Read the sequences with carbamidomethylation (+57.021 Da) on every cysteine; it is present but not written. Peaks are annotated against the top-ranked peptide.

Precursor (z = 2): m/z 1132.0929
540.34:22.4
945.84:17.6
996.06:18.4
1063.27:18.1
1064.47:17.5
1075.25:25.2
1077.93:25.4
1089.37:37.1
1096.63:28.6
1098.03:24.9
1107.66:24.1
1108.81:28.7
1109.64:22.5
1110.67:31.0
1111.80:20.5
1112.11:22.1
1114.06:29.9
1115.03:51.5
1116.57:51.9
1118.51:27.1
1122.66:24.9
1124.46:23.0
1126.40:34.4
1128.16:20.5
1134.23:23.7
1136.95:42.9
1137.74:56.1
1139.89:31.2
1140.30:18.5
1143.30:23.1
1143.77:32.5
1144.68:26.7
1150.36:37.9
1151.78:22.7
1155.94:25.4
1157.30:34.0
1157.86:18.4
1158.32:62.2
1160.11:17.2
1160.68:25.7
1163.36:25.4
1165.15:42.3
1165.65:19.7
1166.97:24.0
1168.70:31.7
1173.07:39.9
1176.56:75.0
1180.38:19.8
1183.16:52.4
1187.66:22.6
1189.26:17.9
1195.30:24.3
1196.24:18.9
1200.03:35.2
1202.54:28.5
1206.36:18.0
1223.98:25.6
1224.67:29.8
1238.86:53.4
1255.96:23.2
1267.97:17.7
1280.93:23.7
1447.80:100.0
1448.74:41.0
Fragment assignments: 1447.80 [y12], 1448.74 [y12 M+1]
Plausible peptides: {"YIPETLVPAIEELEENYLK": "60%", "none of these": "40%"}
Observed mass: 2262.171 Da

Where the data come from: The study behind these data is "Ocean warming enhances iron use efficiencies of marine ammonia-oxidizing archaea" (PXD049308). The origin of the sample is Nitrosopumilus maritimus SCM1. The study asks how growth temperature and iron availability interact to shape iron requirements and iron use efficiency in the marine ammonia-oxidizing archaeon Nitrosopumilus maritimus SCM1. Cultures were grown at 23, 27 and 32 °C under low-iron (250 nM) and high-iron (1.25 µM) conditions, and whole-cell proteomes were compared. Sample conditions: strain: SCM1; material: whole cells; medium: trace metal clean medium with 1 mM ammonia. Proteins were cut into peptides with trypsin. Spectra were acquired on Orbitrap Fusion. MS2 resolution: low (0.5 m/z tolerance).